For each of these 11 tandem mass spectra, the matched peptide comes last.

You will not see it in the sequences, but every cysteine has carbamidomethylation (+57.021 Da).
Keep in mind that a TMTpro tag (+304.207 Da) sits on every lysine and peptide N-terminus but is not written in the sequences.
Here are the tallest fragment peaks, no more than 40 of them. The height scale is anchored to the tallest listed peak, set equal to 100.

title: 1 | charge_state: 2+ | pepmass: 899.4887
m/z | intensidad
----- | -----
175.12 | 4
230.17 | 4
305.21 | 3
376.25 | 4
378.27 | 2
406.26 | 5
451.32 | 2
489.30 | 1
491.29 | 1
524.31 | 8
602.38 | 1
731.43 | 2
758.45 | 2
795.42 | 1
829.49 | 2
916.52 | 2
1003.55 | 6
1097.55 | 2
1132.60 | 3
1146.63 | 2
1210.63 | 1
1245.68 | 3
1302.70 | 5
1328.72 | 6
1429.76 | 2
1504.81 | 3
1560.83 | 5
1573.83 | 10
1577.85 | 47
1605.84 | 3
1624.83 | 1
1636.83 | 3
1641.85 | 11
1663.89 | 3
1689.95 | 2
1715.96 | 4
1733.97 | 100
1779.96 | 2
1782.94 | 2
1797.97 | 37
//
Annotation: 175.12 y1 +R, 758.45 y7, 829.49 y8 +A, 916.52 y9 +S, 1003.55 y10 +S, 1132.60 y11 +E, 1245.68 y12 +L, 406.26 b1 +T, 795.42 b4 +M(ox)LE, 1097.55 b8, 1210.63 b9 +L, 1328.72 y13-CH4SO, 489.30 b2-CH4SO, 602.38 b3-CH4SO, 731.43 b4-CH4SO, 1146.63 b9-CH4SO, 1605.84 b13-H2O, 378.27 a1, 1797.97 precursor, 305.21 tag ion
Likeliest peptide: TM(ox)LESSAGLIQTAR
Estimated confidence: 90%

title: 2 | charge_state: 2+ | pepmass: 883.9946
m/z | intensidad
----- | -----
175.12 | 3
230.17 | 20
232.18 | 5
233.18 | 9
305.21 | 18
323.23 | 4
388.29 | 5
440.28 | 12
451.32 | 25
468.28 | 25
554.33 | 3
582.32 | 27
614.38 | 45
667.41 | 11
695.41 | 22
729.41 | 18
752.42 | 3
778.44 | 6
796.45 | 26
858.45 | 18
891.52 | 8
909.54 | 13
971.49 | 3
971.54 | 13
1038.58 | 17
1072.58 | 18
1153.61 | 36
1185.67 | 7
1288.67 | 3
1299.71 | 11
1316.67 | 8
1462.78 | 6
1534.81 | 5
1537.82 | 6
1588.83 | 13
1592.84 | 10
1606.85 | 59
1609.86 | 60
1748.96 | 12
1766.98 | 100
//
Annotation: 451.32 y1 +K, 614.38 y2 +Y, 729.41 y3 +D, 858.45 y4 +E, 971.54 y5 +L, 1072.58 y6 +T, 1185.67 y7 +L, 1299.71 y8 +N, 468.28 b1 +Y, 582.32 b2 +N, 695.41 b3 +L, 796.45 b4 +T, 909.54 b5 +L, 1038.58 b6 +E, 1153.61 b7 +D, 1316.67 b8 +Y, 778.44 b4-H2O, 891.52 b5-H2O, 440.28 a1, 554.33 a2, 667.41 a3, 1288.67 a8, 1766.98 precursor, 305.21 tag ion
Likeliest peptide: YNLTLEDYK
Estimated confidence: 99%

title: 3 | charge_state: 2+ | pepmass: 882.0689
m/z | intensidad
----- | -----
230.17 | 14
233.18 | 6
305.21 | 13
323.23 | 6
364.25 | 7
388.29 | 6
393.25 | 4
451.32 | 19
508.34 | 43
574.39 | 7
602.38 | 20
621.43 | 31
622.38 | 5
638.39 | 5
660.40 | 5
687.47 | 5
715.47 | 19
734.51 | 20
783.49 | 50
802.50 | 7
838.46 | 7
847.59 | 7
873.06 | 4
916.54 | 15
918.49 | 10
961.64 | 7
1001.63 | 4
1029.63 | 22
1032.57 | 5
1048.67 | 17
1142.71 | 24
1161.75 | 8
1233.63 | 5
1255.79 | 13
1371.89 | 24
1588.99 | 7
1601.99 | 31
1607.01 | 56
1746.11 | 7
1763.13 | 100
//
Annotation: 451.32 y1 +K, 508.34 y2 +G, 621.43 y3 +L, 734.51 y4 +L, 847.59 y5 +L, 961.64 y6 +N, 1048.67 y7 +S, 1161.75 y8 +L, 1371.89 y10 +PL, 602.38 b3 +SPL, 715.47 b4 +L, 802.50 b5 +S, 916.54 b6 +N, 1029.63 b7 +L, 1142.71 b8 +L, 1255.79 b9 +L, 364.25 a1, 574.39 a3, 687.47 a4, 1001.63 a7, 873.06 precursor-H2O^2+, 1763.13 precursor, 638.39 PLLSNL internal, 305.21 tag ion
Likeliest peptide: SPLLSNLLLGK
Estimated confidence: 99%

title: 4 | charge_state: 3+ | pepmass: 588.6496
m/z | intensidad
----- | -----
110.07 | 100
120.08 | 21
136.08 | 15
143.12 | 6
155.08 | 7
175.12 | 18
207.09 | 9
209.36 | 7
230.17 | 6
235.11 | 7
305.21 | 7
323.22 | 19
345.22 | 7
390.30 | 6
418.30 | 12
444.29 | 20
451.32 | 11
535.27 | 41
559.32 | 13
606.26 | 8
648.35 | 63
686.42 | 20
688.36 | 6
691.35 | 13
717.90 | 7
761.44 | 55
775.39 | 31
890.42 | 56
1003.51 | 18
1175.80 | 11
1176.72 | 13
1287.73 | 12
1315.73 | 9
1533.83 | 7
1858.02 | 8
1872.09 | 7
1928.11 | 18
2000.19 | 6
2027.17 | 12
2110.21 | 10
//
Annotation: 175.12 y1 +R, 345.22 y3 +GI, 444.29 y4 +V, 559.32 y5 +D, 688.36 y6 +E, 775.39 y7 +S, 890.42 y8 +D, 1003.51 y9 +I, 535.27 b2 +DD, 648.35 b3 +L, 761.44 b4 +L, 305.21 tag ion
Likeliest peptide: DDLLIDSEDVGIR
Estimated confidence: 99%

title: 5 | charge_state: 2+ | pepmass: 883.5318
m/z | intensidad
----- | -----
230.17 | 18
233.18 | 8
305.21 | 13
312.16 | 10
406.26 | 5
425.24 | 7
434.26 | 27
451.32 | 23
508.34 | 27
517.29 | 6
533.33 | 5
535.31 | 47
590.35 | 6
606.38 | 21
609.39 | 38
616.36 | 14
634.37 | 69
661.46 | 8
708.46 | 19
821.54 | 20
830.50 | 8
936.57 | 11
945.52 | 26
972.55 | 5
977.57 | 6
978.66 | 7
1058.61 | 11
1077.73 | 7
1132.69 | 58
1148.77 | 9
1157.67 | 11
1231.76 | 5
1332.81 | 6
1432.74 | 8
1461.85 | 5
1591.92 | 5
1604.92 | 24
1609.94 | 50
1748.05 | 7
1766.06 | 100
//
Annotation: 451.32 y1 +K, 508.34 y2 +G, 609.39 y3 +T, 708.46 y4 +V, 821.54 y5 +I, 936.57 y6 +D, 1132.69 y8 +PV, 1231.76 y9 +V, 1332.81 y10 +T, 434.26 b1 +E, 535.31 b2 +T, 634.37 b3 +V, 830.50 b5 +PV, 945.52 b6 +D, 1058.61 b7 +I, 1157.67 b8 +V, 517.29 b2-H2O, 616.36 b3-H2O, 406.26 a1, 606.38 a3, 1766.06 precursor, 312.16 PVD internal, 425.24 PVDI internal, 305.21 tag ion
Likeliest peptide: ETVPVDIVTGK
Estimated confidence: 99%

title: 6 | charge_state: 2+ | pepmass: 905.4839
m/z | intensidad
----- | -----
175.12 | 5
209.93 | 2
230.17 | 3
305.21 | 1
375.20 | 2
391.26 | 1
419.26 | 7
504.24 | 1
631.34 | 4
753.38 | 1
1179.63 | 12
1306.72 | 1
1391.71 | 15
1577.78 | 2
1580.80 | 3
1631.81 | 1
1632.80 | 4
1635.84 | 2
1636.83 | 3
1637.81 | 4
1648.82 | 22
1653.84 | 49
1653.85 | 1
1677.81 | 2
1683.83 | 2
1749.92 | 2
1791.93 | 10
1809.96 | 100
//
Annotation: 175.12 y1 +R, 375.20 y3 +AE, 504.24 y4 +E, 1179.63 y7 +NKE, 1391.71 y9 +PD, 419.26 b1 +N, 631.34 b3 +PD, 1306.72 b6 +NKE, 1635.84 b9 +EAE, 391.26 a1, 1809.96 precursor, 305.21 tag ion
Likeliest peptide: NPDNKEEAER
Estimated confidence: 99%

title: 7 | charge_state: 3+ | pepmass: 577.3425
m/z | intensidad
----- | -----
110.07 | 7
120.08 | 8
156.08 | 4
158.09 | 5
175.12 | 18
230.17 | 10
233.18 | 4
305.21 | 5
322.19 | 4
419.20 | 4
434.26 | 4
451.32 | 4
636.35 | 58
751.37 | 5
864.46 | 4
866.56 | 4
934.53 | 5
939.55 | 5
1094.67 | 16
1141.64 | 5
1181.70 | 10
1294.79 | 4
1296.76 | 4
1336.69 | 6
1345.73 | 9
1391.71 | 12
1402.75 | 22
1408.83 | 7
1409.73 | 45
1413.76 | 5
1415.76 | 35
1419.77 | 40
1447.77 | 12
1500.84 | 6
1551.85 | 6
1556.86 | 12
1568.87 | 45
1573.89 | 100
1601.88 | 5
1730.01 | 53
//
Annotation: 175.12 y1 +R, 322.19 y2 +F, 636.35 y5 +SLN, 751.37 y6 +D, 864.46 y7 +L, 1296.76 y8 +K, 434.26 b1 +E, 866.56 b2 +K, 1094.67 b4 +LD, 1181.70 b5 +S, 1294.79 b6 +L, 1408.83 b7 +N, 158.09 y1-NH3, 419.20 y3-NH3, 1730.01 precursor, 120.08 Imm-F, 305.21 tag ion
Likeliest peptide: EKLDSLNFR
Estimated confidence: 99%

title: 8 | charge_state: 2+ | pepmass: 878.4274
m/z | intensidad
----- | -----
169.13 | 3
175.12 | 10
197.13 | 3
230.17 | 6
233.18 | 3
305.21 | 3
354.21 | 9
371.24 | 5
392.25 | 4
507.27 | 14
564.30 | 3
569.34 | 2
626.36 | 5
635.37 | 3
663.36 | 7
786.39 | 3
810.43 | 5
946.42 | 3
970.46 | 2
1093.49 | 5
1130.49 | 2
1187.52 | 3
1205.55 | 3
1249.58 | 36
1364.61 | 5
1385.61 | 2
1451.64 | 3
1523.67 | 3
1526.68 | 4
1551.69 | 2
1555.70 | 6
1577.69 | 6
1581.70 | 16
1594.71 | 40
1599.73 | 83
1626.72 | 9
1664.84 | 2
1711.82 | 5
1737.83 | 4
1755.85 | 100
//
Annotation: 175.12 y1 +R, 371.24 y3 +PV, 569.34 y5 +PT, 626.36 y6 +G, 786.39 y7 +C, 946.42 y8 +C, 1093.49 y9 +F, 1249.58 y11 +GV, 1364.61 y12 +D, 392.25 b1 +S, 507.27 b2 +D, 564.30 b3 +G, 663.36 b4 +V, 810.43 b5 +F, 970.46 b6 +C, 1130.49 b7 +C, 1187.52 b8 +G, 1385.61 b10 +PT, 354.21 y3-NH3, 635.37 a4, 1755.85 precursor, 305.21 tag ion
Likeliest peptide: SDGVFCCGPTPVR
Estimated confidence: 99%

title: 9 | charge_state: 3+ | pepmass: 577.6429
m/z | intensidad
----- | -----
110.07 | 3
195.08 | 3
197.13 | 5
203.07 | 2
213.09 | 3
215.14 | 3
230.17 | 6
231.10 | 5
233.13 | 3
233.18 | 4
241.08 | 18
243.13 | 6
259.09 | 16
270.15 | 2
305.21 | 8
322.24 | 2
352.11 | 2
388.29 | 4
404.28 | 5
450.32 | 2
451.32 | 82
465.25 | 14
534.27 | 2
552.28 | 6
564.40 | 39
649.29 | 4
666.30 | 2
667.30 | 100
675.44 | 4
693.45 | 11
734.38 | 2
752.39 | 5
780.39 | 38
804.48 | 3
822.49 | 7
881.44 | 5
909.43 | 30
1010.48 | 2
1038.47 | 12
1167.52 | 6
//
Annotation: 451.32 y1 +K, 564.40 y2 +L, 693.45 y3 +E, 822.49 y4 +E, 465.25 b1 +C, 552.28 b2 +S, 667.30 b3 +D, 780.39 b4 +L, 909.43 b5 +E, 1038.47 b6 +E, 1167.52 b7 +E, 675.44 y3-H2O, 804.48 y4-H2O, 534.27 b2-H2O, 649.29 b3-H2O, 752.39 a4, 881.44 a5, 1010.48 a6, 203.07 SD internal, 215.14 LE-CO internal, 231.10 EE-CO internal, 241.08 EE-H2O internal, 243.13 LE internal, 259.09 EE internal, 305.21 tag ion
Likeliest peptide: CSDLEEELK
Estimated confidence: 99%

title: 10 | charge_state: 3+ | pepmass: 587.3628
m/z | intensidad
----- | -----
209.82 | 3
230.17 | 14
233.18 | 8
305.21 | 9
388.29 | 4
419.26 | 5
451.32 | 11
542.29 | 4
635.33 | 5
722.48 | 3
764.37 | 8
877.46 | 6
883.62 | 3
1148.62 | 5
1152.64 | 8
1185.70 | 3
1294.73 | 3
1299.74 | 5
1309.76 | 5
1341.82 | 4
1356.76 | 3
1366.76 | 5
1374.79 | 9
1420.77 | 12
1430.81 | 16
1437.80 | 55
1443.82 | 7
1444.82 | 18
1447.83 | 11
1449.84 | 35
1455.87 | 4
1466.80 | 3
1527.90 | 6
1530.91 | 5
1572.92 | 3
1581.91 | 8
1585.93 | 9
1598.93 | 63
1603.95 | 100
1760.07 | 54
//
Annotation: 451.32 y1 +K, 883.62 y2 +K, 1341.82 y6, 419.26 b1 +N, 635.33 b3 +SE, 764.37 b4 +E, 877.46 b5 +L, 1309.76 b6 +K, 1760.07 precursor, 305.21 tag ion
Likeliest peptide: NSEELKK
Estimated confidence: 90%

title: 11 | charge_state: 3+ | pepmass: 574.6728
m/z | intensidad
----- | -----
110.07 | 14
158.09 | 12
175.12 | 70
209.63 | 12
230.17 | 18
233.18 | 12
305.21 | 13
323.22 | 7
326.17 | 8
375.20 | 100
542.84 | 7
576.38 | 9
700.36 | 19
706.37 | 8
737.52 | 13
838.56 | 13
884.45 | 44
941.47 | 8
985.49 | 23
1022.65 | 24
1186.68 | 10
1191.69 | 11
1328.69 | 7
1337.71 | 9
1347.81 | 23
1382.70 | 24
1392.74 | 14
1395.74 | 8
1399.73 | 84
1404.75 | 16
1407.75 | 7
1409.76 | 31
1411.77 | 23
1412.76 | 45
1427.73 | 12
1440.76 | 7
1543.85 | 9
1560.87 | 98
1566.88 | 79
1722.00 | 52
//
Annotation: 175.12 y1 +R, 375.20 y3 +AE, 700.36 y6 +PLD, 884.45 y8 +PS, 985.49 y9 +T, 737.52 b1 +K, 838.56 b2 +T, 1022.65 b4 +PS, 1347.81 b7 +PLD, 158.09 y1-NH3, 1722.00 precursor, 326.17 PLD internal, 305.21 tag ion
Likeliest peptide: KTPSPLDAER
Estimated confidence: 99%

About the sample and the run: Source organism: Python bivittatus. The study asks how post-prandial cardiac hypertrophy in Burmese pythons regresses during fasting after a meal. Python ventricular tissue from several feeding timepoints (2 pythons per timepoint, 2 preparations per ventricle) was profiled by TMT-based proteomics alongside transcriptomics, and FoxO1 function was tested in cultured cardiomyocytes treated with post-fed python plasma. Peptides were generated by digestion with trypsin. The peptides were measured on Q Exactive HF-X. The peak lists were processed by MaxQuant, which moves fragments of known charge to their 1+ m/z.